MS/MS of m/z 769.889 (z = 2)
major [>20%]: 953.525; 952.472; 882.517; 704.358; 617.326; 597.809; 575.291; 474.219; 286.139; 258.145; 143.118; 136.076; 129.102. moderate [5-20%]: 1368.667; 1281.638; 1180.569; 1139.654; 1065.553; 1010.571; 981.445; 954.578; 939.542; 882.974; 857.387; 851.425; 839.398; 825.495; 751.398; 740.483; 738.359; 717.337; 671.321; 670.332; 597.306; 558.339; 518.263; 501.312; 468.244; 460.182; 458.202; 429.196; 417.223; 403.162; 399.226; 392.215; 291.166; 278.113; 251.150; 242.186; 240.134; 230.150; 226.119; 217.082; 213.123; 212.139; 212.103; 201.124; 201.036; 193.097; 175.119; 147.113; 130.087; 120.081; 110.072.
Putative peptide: [+57.0215]-LSTDLTFSPQTGSK - 85%
Calculated mass: 1537.7624 Da
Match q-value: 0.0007
Taxon: Tenebrio molitor
Labelled peaks:
* 120.081 = Imm-F
* 129.102 = y1-H2O
* 130.087 = y1-NH3
* 143.118 = a1
* 147.113 = y1
* 217.082 = internal-TD
* 226.119 = internal-PQ
* 230.150 = a2
* 240.134 = b2-H2O
* 258.145 = b2
* 291.166 = y3
* 392.215 = y4
* 474.219 = b4
* 617.326 = y6
* 704.358 = y7
* 851.425 = y8
* 952.472 = y9
* 1065.553 = y10
* 1281.638 = y12
* 1368.667 = y13

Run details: The sample was obtained from Tenebrio molitor. Experimental condition: material: ovary; time: 1 days post-eclosion. Proteolysis was carried out with trypsin. Data were collected with HCD fragmentation on Q Exactive HF.